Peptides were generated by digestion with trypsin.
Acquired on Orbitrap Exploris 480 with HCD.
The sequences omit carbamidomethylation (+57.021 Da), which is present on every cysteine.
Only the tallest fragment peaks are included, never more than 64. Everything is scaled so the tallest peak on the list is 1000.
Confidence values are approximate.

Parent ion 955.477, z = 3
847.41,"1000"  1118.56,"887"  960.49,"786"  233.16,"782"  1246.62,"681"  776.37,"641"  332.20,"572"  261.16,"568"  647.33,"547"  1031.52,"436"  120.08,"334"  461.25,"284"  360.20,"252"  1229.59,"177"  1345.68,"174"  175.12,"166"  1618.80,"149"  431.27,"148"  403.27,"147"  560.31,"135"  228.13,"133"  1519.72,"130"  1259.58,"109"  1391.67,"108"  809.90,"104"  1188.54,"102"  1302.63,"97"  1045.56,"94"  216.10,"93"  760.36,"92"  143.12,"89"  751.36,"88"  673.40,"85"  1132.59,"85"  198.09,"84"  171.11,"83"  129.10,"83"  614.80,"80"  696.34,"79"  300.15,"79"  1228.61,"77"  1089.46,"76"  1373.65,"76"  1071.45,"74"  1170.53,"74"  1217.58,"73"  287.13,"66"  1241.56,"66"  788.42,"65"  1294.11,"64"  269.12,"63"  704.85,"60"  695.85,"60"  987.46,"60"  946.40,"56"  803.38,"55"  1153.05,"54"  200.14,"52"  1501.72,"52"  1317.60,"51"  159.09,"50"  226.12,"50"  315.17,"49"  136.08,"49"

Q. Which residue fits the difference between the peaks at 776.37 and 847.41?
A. A gap of 71.04 fits alanine (A), residue mass 71.04.

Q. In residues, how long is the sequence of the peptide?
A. It contains 26 residues.

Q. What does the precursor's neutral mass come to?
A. M = (m/z − 1.00728) × 3 = 2863.409 Da.

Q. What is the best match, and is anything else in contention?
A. FIAVELDKESDGSQVQSALAEWTGQR
Certainty: confident
Next best: none in contention

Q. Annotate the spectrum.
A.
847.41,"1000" [y7]  1118.56,"887" [y10]  960.49,"786" [y8]  233.16,"782" [a2]  1246.62,"681" [y11]  776.37,"641" [y6]  332.20,"572" [b3]  261.16,"568" [b2]  647.33,"547" [y5]  1031.52,"436" [y9]  120.08,"334" [immonium F]  461.25,"284" [y4]  360.20,"252" [y3]  1229.59,"177" [b11-H2O]  1345.68,"174" [y12]  175.12,"166" [y1]  1618.80,"149" [b15]  431.27,"148" [b4]  403.27,"147" [a4]  560.31,"135" [b5]  228.13,"133" [internal-QV]  1519.72,"130" [b14]  1259.58,"109" [unknown]  1391.67,"108" [b13]  809.90,"104" [b15²⁺]  1188.54,"102" [unknown]  1302.63,"97" [y24²⁺]  1045.56,"94" [b9]  216.10,"93" [internal-SQ]  760.36,"92" [b14²⁺]  143.12,"89" [internal-AV-CO]  751.36,"88" [b14-H2O²⁺]  673.40,"85" [b6]  1132.59,"85" [b10]  198.09,"84" [internal-SQ-H2O]  171.11,"83" [internal-AV]  129.10,"83" [unknown]  614.80,"80" [y11-H2O²⁺]  696.34,"79" [b13²⁺]  300.15,"79" [internal-AVE]  1228.61,"77" [y11-H2O]  1089.46,"76" [unknown]  1373.65,"76" [b13-H2O]  1071.45,"74" [unknown]  1170.53,"74" [unknown]  1217.58,"73" [y22²⁺]  287.13,"66" [internal-QSA]  1241.56,"66" [unknown]  788.42,"65" [b7]  1294.11,"64" [y24-NH3²⁺]  269.12,"63" [internal-QSA-H2O]  704.85,"60" [unknown]  695.85,"60" [unknown]  987.46,"60" [unknown]  946.40,"56" [unknown]  803.38,"55" [unknown]  1153.05,"54" [y21²⁺]  200.14,"52" [internal-QV-CO]  1501.72,"52" [b14-H2O]  1317.60,"51" [unknown]  159.09,"50" [immonium W]  226.12,"50" [unknown]  315.17,"49" [internal-SQV]  136.08,"49" [unknown]

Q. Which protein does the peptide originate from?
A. BnaA04g10240D protein (BnaA04g10240D, A0A078I3Y3, Brassica napus), residues 40 to 65 (shared; other genes: 1).